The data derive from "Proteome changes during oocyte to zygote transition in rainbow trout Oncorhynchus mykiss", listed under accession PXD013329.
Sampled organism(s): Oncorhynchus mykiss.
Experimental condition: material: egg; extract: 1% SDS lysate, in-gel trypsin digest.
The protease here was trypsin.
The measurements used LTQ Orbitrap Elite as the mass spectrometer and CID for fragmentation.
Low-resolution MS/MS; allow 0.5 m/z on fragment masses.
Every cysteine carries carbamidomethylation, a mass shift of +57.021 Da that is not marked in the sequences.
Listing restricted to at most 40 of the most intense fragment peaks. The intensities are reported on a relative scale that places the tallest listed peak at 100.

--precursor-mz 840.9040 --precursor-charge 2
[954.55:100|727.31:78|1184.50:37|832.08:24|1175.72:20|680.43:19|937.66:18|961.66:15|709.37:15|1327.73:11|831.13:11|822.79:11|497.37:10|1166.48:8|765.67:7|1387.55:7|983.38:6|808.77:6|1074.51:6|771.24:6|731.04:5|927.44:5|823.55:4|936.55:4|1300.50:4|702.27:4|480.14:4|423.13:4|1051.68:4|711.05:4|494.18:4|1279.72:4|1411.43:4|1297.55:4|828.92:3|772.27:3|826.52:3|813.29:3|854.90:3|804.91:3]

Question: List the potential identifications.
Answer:
1. LGVNLPCSLPFESM(ox)T	high

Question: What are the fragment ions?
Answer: 727.31: y6; 927.44: y8; 1184.50: y10; 1297.55: y11; 497.37: b5; 954.55: b9; 1051.68: b10; 1327.73: b12; 709.37: y6-H2O; 1166.48: y10-H2O; 1279.72: y11-H2O; 936.55: b9-H2O; 937.66: b9-NH3; 832.08: precursor-H2O²⁺

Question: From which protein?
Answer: Vitellogenin (vtg1, Q92093), residues 1352 to 1366; number of other genes with the same peptide: 41.

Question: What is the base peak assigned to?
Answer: The identity of the m/z 954.55 peak is b9: the first 9 residues (LGVNLPCSL), charge 1+.